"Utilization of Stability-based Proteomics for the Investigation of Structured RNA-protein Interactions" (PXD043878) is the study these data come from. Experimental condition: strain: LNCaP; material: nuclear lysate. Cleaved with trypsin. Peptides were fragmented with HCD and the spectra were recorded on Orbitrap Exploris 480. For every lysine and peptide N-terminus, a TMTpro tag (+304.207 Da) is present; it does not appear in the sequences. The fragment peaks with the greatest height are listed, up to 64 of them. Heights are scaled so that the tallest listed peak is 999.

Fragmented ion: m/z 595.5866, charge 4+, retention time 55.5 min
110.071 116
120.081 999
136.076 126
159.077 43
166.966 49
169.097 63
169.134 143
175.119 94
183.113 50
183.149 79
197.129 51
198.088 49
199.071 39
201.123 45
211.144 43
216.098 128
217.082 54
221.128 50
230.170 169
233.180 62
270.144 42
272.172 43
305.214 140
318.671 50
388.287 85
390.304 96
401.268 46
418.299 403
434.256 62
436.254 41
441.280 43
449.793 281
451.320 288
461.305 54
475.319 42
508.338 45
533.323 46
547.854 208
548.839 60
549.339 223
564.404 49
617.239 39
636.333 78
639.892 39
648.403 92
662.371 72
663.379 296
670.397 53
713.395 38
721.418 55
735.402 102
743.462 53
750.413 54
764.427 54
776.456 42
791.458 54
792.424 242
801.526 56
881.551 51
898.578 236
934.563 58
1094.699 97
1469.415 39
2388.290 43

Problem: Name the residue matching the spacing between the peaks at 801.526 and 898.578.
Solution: The match is proline (P): gap 97.052, residue mass 97.053.

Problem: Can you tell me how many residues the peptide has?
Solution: 15 amino acid residues.

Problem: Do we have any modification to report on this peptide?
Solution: No, none to report.

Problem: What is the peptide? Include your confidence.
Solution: LMNEFTNMPVPPKPR
Probability correct: 0.99

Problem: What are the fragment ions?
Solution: imm F 120.081; b_1 418.299; b_3 663.379; y_5 2+ 449.793; b_4 792.424; y_5 898.578; b_2 549.339; y_7 2+ 547.854; int(PV-CO) 169.134; cleaved tag 305.214; int(TN) 216.098; y_7 1094.699; a_1 390.304; y_1 175.119; y_4 801.526; a_4 764.427; y_9 2+ 670.397; int(PV) 197.129; y_5-NH3 881.551; int(TN-H2O) 198.088; y_4 2+ 401.268; y_2 272.172; y_5-NH3 2+ 441.280

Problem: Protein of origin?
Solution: Ubiquitin carboxyl-terminal hydrolase 10 (USP10, Q14694), residues 468 to 482.